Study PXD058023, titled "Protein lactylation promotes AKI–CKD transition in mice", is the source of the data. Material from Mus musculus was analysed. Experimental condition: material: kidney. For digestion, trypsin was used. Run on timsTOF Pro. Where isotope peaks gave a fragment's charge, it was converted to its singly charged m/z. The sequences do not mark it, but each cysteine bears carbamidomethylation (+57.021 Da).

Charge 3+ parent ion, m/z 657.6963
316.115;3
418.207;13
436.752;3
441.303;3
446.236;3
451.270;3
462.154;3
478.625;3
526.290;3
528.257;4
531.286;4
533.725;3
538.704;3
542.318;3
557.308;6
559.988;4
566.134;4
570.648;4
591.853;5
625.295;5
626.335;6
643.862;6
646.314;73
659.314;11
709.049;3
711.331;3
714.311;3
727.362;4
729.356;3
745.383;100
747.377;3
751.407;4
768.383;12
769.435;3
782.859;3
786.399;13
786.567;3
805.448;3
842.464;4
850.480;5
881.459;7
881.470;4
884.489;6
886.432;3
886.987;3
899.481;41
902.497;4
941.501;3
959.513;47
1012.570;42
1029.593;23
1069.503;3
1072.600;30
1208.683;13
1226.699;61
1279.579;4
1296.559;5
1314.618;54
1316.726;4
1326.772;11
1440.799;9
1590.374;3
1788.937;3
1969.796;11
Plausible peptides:
1) KQLADETLLK(hib)VDLENR | 90%
Molecular formula: C85H147N23O30
Monoisotopic mass: 1970.0684 Da
Error: -0.7 ppm
Cleavages seen: 8 of 15
Protein match: Lamin-B1 (Lmnb1, P14733)
Organism: Mus musculus
Neutral mass: 1970.067 Da
Interpreted peaks: y6 745.383, y5 646.314, b10 1226.699, y7 959.513, b9 1012.570, b8 899.481, y8 1072.600, b7 786.399, b10-H2O 1208.683, y3 418.207, b7-H2O 768.383, b12 1440.799, y10++ 643.862, y4 531.286, b8-H2O 881.470, y6-H2O 727.362, y7-H2O 941.501, internal-LK(hib)VD 542.318, internal-ADE 316.115